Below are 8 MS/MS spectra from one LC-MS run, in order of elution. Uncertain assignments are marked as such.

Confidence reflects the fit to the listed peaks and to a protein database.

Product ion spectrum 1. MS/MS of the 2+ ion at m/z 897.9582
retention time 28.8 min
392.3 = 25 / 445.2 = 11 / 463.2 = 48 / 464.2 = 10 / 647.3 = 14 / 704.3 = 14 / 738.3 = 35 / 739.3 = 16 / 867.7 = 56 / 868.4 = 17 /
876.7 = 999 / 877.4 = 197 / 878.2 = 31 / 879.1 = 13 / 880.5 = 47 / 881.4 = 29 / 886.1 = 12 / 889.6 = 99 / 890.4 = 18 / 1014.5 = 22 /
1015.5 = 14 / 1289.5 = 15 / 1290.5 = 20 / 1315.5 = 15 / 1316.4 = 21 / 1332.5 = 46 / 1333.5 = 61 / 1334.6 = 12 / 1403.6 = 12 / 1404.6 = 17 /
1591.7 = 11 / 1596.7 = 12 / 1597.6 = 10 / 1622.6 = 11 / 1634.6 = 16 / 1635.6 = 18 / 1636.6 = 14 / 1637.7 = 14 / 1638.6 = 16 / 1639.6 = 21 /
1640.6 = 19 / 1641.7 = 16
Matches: not identified

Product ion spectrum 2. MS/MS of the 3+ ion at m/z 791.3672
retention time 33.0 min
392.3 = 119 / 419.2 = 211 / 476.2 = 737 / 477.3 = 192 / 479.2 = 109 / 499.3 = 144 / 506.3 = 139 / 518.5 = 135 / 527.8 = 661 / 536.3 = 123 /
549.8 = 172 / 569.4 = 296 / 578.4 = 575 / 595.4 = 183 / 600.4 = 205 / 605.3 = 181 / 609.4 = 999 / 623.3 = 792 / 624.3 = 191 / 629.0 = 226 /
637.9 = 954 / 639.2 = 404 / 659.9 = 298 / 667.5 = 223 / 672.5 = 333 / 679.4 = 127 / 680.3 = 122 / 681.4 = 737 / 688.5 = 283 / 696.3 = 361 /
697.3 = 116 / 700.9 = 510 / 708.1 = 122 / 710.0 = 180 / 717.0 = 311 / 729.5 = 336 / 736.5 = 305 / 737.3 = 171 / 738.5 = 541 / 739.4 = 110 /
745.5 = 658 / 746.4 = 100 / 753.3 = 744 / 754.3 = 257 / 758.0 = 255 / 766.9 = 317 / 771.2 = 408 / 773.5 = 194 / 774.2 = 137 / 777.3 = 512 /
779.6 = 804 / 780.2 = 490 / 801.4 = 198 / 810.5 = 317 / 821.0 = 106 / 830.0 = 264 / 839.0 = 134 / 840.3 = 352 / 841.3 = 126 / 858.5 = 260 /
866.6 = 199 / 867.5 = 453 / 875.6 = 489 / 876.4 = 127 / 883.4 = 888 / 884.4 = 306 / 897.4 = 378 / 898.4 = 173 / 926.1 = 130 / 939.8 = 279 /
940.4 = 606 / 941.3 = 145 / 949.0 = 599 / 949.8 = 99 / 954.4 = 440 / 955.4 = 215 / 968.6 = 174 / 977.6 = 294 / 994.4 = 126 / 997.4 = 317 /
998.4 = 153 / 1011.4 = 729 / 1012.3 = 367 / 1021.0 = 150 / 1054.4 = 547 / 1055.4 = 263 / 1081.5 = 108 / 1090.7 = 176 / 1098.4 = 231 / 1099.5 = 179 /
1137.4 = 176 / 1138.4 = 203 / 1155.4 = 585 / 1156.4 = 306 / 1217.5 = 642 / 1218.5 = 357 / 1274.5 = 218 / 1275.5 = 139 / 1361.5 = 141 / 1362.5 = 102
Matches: {"[+304.2071]-SSGSPYGGGYGSGGGSGGYGSR[+0.9840]R": "high"}
Assigned peaks: 392.3 b1, 419.2 y3, 476.2 y4, 477.3 y4 isotope, 479.2 b2, 506.3 y11^2+, 536.3 b3, 549.8 y12^2+, 578.4 y13^2+, 623.3 b4, 624.3 b4 isotope, 637.9 b11^2+, 639.2 y5, 659.9 y14^2+, 681.4 b12^2+, 688.5 y15^2+, 696.3 y6, 697.3 y6 isotope, 700.9 b13-H2O^2+, 710.0 b13^2+, 717.0 y16^2+, 738.5 b14^2+, 745.5 y17^2+, 753.3 y7, 754.3 y7 isotope, 758.0 b15-H2O^2+, 766.9 b15^2+, 801.4 b16-H2O^2+, 810.5 b16^2+, 839.0 b17^2+, 840.3 y8, 841.3 y8 isotope, 858.5 b18-H2O^2+, 867.5 b18^2+, 875.6 y19^2+, 883.4 b6, 884.4 b6 isotope, 897.4 y9, 898.4 y9 isotope, 940.4 b7, 941.3 b7 isotope, 949.0 b19^2+, 954.4 y10, 955.4 y10 isotope, 977.6 b20^2+, 994.4 y11-NH3, 997.4 b8, 998.4 b8 isotope, 1011.4 y11, 1012.3 y11 isotope, 1021.0 b21^2+, 1054.4 b9, 1055.4 b9 isotope, 1098.4 y12, 1138.4 y13-NH3, 1155.4 y13, 1156.4 y13 isotope, 1217.5 b10, 1218.5 b10 isotope, 1274.5 b11, 1275.5 b11 isotope, 1361.5 b12, 1362.5 b12 isotope

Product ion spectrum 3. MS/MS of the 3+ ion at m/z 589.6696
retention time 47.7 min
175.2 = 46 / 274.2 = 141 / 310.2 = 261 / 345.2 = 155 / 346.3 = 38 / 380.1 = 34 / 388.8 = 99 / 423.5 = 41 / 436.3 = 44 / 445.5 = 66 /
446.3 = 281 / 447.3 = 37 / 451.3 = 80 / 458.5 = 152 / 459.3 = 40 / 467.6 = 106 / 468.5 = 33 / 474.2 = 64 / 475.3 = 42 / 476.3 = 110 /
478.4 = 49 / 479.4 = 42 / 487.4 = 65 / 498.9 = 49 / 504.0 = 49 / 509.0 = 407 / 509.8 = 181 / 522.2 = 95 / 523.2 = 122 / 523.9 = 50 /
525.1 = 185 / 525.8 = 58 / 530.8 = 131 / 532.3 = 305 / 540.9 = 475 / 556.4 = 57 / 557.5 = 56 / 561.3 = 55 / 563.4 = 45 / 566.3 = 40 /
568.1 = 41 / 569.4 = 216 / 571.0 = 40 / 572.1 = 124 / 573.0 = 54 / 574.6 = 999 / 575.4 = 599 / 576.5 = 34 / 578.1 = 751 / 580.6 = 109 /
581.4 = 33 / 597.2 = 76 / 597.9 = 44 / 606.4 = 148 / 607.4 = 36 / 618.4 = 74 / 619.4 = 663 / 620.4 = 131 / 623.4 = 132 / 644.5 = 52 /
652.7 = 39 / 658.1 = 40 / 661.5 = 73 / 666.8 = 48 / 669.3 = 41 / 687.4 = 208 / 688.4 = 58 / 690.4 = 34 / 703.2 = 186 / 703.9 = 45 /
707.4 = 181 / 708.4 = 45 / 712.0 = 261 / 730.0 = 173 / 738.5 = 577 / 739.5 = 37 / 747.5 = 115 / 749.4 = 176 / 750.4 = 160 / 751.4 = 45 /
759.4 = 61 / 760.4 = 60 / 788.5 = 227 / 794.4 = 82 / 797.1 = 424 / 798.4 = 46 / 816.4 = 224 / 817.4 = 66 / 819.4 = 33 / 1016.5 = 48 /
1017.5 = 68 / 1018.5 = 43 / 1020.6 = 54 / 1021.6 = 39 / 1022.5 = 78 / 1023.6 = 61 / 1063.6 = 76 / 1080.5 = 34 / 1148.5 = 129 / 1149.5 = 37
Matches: {"[+304.2071]-STITSR[+0.9840]EIQTAVR": "high"}
Assigned peaks: 175.2 y1, 274.2 y2, 345.2 y3, 446.3 y4, 447.3 y4 isotope, 476.3 b6^2+, 487.4 y8^2+, 530.8 y9^2+, 532.3 b7-H2O^2+ or b7-NH3^2+, 540.9 b7^2+, 606.4 b3, 607.4 b3 isotope, 661.5 b9^2+, 687.4 y6, 707.4 b4, 708.4 b4 isotope, 712.0 b10^2+, 738.5 b11-H2O^2+, 747.5 b11^2+, 794.4 b5, 797.1 b12^2+, 816.4 y7, 817.4 y7 isotope, 1080.5 b7

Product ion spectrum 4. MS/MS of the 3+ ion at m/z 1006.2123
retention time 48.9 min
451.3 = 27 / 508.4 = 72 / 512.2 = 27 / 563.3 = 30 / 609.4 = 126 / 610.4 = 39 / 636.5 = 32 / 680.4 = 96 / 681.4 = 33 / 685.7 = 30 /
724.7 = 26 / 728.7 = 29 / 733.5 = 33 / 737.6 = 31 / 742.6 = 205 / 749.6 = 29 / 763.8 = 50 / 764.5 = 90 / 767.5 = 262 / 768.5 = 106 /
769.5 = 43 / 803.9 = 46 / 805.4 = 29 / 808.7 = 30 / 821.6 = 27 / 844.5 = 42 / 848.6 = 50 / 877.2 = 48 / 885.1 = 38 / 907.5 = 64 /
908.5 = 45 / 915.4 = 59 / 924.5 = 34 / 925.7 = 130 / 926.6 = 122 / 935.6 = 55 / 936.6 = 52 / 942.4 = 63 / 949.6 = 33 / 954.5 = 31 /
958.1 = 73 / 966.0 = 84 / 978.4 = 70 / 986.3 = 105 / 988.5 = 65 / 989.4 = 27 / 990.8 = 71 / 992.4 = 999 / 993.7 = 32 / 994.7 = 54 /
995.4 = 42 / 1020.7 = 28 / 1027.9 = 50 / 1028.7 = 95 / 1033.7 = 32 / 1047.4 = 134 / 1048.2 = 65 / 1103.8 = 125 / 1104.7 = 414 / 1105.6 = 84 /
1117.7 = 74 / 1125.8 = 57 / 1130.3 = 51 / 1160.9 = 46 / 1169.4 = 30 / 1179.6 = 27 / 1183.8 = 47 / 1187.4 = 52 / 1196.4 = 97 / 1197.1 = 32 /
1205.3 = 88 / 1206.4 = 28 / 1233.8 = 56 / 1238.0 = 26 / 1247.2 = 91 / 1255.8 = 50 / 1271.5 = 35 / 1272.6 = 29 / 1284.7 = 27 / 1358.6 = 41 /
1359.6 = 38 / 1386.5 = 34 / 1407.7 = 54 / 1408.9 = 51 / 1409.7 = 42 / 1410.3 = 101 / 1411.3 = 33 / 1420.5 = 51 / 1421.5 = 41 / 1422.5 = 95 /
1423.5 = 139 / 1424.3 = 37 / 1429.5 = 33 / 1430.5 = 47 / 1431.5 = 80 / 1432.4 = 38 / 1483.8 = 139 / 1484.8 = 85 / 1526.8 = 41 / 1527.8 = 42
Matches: {"[+304.2071]-EESREPAPASPAPAGVEIR[+0.9840]SATGK[+304.2071]": "moderate", "[+304.2071]-EESR[+0.9840]EPAPASPAPAGVEIRSATGK[+304.2071]": "very low"}
Same sequence; the site is what is uncertain.
Assigned peaks under the best match: 451.3 y1, 508.4 y2, 563.3 b2, 609.4 y3, 610.4 y3 isotope, 680.4 y4, 681.4 y4 isotope, 767.5 y5, 768.5 y5 isotope, 924.5 y6, 935.6 b5, 1047.4 b18^2+, 1103.8 b7, 1271.5 b9, 1272.6 b9 isotope, 1358.6 b10, 1359.6 b10 isotope, 1526.8 b12, 1527.8 b12 isotope

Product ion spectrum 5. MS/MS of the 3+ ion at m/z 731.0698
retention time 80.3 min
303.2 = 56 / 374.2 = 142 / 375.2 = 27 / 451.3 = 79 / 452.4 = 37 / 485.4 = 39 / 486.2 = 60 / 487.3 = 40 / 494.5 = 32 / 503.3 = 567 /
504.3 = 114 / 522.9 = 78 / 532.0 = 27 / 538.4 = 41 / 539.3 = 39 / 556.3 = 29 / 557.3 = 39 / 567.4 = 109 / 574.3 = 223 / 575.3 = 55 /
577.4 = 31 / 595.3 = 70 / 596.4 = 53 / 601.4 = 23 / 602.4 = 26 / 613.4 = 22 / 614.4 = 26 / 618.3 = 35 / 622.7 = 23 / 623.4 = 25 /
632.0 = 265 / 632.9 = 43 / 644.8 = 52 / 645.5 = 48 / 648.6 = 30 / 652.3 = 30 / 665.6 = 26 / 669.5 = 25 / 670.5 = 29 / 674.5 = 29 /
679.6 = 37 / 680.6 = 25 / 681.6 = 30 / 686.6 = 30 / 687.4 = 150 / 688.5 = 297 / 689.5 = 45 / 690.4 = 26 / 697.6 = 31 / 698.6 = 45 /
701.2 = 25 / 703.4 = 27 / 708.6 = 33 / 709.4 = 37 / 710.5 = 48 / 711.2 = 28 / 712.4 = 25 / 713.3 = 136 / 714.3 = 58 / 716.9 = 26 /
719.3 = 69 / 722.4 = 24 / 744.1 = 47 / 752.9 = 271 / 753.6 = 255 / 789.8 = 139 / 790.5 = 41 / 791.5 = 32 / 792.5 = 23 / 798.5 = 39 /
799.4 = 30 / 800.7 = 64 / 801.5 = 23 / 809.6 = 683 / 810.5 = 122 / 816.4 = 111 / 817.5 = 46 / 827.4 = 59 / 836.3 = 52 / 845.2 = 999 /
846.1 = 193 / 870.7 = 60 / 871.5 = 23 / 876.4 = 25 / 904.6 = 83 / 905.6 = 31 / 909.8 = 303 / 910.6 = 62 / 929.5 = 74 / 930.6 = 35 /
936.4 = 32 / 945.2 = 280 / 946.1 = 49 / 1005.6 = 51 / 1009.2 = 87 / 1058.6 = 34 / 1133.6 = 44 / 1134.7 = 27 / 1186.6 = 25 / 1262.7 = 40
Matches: {"[+304.2071]-LDR[+0.9840]TLTGAELELAEAQR": "high"}
Assigned peaks: 303.2 y2, 374.2 y3, 375.2 y3 isotope, 486.2 y4-NH3, 503.3 y4, 504.3 y4 isotope, 567.4 b8^2+, 574.3 y5, 575.3 y5 isotope, 632.0 b9^2+, 687.4 y6, 688.5 b10^2+, 752.9 b11^2+, 809.6 b12^2+, 816.4 y7, 817.5 y7 isotope, 845.2 b13^2+, 904.6 b5, 905.6 b5 isotope, 909.8 b14^2+, 929.5 y8, 930.6 y8 isotope, 945.2 b15^2+, 1005.6 b6, 1009.2 b16^2+, 1058.6 y9, 1133.6 b8, 1134.7 b8 isotope, 1186.6 y11, 1262.7 b9

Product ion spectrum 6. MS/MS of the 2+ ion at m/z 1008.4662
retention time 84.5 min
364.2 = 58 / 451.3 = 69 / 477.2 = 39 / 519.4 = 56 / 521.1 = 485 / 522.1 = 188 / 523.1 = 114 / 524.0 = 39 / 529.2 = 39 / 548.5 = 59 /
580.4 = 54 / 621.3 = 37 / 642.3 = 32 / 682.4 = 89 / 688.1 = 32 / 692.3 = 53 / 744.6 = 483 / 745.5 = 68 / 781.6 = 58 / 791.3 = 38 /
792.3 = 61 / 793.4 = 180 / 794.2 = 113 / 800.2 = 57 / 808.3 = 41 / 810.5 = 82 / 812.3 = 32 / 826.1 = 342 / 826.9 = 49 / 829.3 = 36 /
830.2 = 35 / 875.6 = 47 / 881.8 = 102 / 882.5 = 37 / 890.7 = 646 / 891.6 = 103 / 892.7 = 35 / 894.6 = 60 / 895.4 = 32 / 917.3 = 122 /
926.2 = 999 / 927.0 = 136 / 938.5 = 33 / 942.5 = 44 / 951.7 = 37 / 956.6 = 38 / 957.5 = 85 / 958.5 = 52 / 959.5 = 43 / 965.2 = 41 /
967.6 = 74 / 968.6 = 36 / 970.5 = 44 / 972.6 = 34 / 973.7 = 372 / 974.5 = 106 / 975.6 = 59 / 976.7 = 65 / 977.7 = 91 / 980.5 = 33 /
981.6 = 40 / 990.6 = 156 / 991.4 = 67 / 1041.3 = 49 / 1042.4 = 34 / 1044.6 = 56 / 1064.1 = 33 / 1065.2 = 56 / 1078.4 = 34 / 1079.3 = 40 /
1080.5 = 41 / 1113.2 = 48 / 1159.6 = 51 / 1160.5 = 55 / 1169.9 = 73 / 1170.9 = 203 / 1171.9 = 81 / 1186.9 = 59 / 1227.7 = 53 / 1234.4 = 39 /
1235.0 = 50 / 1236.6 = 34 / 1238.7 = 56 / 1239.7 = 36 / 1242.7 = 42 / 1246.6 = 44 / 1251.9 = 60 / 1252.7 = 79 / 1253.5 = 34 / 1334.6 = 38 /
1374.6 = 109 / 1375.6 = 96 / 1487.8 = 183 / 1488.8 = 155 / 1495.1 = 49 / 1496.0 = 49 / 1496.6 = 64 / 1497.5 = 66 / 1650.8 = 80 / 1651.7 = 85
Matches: {"[+304.2071]-DVYQM[+15.9949]SDSQLYEAF": "high"}
Assigned peaks: 519.4 b2, 529.2 y4, 642.3 y5, 682.4 b3, 792.3 b4-H2O, 793.4 b4-NH3, 794.2 b4-NH3 isotope, 810.5 b4, 957.5 b5, 958.5 b5 isotope, 1044.6 b6, 1159.6 b7, 1246.6 b8, 1334.6 y11, 1374.6 b9, 1375.6 b9 isotope, 1487.8 b10, 1488.8 b10 isotope, 1497.5 y12, 1650.8 b11, 1651.7 b11 isotope

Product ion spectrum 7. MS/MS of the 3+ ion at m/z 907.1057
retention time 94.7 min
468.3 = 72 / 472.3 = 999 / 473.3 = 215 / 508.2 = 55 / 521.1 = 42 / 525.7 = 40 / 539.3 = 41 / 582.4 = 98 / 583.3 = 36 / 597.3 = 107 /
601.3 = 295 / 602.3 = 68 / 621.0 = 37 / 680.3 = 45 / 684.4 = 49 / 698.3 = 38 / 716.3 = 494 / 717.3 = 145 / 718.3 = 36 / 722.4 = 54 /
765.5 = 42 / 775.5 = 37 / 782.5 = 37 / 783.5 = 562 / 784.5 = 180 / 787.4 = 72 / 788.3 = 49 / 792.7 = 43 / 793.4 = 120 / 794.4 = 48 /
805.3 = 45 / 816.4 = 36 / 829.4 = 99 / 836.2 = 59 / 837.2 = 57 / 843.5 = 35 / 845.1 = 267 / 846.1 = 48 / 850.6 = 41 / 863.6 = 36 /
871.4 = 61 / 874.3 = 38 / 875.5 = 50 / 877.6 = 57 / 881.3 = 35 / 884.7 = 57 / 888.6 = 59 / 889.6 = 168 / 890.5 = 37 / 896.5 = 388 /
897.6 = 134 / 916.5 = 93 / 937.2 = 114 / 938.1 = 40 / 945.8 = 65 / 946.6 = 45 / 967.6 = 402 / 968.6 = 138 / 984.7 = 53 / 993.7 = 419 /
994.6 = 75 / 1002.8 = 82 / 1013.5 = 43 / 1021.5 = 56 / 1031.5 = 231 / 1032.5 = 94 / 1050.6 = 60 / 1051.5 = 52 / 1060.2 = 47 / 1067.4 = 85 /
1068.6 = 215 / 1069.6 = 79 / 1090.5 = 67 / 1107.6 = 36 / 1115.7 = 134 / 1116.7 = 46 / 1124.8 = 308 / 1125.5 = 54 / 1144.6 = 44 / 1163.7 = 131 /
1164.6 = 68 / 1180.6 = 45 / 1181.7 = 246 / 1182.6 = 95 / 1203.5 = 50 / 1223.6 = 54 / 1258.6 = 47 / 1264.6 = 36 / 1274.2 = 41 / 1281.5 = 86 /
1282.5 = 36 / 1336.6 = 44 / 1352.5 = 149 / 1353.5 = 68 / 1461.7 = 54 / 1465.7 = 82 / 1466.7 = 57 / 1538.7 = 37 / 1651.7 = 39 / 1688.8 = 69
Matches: {"[+304.2071]-YESVIATLC[+47.9847]ENLDSLDEPEAR": "high"}
Assigned peaks: 468.3 b1, 472.3 y4, 473.3 y4 isotope, 597.3 b2, 601.3 y5, 602.3 y5 isotope, 684.4 b3, 698.3 y6-H2O, 716.3 y6, 717.3 y6 isotope, 765.5 b4-H2O, 783.5 b4, 784.5 b4 isotope, 829.4 y7, 845.1 b12^2+, 896.5 b5, 897.6 b5 isotope, 916.5 y8, 937.2 b14-H2O^2+, 967.6 b6, 968.6 b6 isotope, 993.7 b15-H2O^2+, 1002.8 b15^2+, 1013.5 y9-H2O, 1031.5 y9, 1032.5 y9 isotope, 1050.6 b7-H2O, 1068.6 b7, 1069.6 b7 isotope, 1115.7 b17-H2O^2+, 1124.8 b17^2+, 1144.6 y10, 1163.7 b8-H2O, 1164.6 b8-H2O isotope, 1181.7 b8, 1182.6 b8 isotope, 1258.6 y11, 1461.7 b10, 1538.7 y13, 1651.7 y14, 1688.8 b12

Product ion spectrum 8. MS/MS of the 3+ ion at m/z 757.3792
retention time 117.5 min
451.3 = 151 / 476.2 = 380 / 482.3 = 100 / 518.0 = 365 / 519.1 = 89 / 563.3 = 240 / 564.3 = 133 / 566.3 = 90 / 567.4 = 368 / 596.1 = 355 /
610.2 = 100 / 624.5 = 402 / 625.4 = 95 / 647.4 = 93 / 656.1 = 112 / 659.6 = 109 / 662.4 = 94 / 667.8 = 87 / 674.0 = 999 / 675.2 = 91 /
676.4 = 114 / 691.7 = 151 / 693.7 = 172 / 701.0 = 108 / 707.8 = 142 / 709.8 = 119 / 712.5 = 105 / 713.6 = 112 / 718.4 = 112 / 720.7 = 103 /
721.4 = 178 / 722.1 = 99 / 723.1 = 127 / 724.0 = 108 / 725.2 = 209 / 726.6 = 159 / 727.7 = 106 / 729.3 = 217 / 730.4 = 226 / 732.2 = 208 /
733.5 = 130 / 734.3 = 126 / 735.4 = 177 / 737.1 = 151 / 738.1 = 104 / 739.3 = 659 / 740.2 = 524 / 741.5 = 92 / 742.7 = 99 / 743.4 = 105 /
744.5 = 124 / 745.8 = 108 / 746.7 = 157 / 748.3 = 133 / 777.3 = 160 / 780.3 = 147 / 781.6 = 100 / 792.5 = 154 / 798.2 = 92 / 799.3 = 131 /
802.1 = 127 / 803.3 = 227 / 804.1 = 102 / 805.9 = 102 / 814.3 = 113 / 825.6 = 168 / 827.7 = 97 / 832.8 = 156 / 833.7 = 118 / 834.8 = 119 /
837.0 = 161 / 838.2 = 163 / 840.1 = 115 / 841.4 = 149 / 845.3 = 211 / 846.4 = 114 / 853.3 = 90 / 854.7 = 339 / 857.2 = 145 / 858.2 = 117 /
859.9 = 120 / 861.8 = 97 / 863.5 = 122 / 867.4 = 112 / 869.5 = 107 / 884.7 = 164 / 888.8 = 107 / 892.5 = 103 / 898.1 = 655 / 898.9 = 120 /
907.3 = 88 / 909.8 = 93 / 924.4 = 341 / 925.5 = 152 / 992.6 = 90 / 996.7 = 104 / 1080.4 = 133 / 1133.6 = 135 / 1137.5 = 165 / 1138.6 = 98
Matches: {"[+304.2071]-GTGGVDTAAVGGVFDVSN[+0.9840]ADR": "moderate"}
Assigned peaks: 476.2 y4, 518.0 b9^2+, 563.3 y5, 567.4 b10^2+, 596.1 b11^2+, 624.5 b12^2+, 662.4 y6, 674.0 b13^2+, 676.4 b5, 777.3 y7, 798.2 y16^2+, 854.7 b16^2+, 892.5 b7, 898.1 b17^2+, 924.4 y8, 925.5 y8 isotope, 1080.4 y10, 1133.6 b10, 1137.5 y11, 1138.6 y11 isotope

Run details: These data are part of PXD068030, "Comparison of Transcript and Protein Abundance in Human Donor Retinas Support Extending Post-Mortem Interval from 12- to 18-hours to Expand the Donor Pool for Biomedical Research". Organism: Homo sapiens. Sample details: material: retina (macular punch inferior to fovea); mixed in multiplex: post-mortem interval 12 h and 18 h, 7 donors; fraction: high pH fraction 20% acetonitrile. Digest: trypsin. MS2 spectra: CID, acquired on Orbitrap Eclipse. Fragment m/z values are accurate only to about 0.5.